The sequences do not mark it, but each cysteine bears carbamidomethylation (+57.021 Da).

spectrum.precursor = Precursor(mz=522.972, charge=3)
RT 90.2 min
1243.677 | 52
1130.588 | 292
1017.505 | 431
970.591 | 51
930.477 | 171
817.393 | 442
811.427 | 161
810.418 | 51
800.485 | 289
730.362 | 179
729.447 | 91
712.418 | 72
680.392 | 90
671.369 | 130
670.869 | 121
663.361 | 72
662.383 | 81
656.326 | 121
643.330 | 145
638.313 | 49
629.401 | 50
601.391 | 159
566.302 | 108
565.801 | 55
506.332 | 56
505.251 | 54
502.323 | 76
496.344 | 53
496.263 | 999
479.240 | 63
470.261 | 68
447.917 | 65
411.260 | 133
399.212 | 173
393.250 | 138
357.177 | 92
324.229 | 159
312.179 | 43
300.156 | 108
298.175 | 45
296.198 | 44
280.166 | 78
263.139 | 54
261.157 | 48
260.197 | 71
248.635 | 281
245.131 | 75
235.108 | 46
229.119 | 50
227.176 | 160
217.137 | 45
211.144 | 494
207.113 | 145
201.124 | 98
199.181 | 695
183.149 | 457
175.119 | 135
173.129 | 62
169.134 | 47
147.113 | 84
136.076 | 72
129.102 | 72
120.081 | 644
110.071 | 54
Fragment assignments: 175.119 -> y1, 312.179 -> y2, 399.212 -> y3, 496.263 -> y4, 248.635 -> y4++, 643.330 -> y5, 730.362 -> y6, 817.393 -> y7, 930.477 -> y8, 1017.505 -> y9, 1130.588 -> y10, 565.801 -> y10++, 1243.677 -> y11, 670.869 -> y12++, 227.176 -> b2, 324.229 -> b3, 479.240 -> y4-NH3, 199.181 -> a2, 173.129 -> int(LS-CO), 183.149 -> int(IP-CO), 201.124 -> int(LS), 207.113 -> int(SF-CO), 211.144 -> int(IP), 235.108 -> int(SF), 411.260 -> int(PLLS), 110.071 -> immonium H, 120.081 -> immonium F, 671.369 -> y12++ iso1
Peptide candidates:
1. LIPLLSLSSFPSHR: 0.99
Modifications: none | Elemental formula: C73H119N19O19 | Bond coverage: 12 of 13 | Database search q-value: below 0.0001 | From protein: PX domain-containing protein (TGME49_262460, S8F7V2) | Precursor neutral mass: 1565.894 Da | Order taken from the database: none
Probably mixed in: LADIGEGIAQVELLK, 3+, precursor 523.63. Ions: 147.113 -> y1, 260.197 -> y2, 300.156 -> b3, 470.261 -> b5, 502.323 -> y4, 601.391 -> y5, 656.326 -> b7, 729.447 -> y6, 800.485 -> y7, 970.591 -> y9

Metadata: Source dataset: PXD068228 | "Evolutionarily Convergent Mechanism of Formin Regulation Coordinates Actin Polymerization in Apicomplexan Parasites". Sample: Toxoplasma gondii ME49. Recorded for this sample: strain: ME49; extract: in-gel tryptic digest. Enzyme used for proteolysis: trypsin. For these measurements the instrument was Orbitrap Eclipse.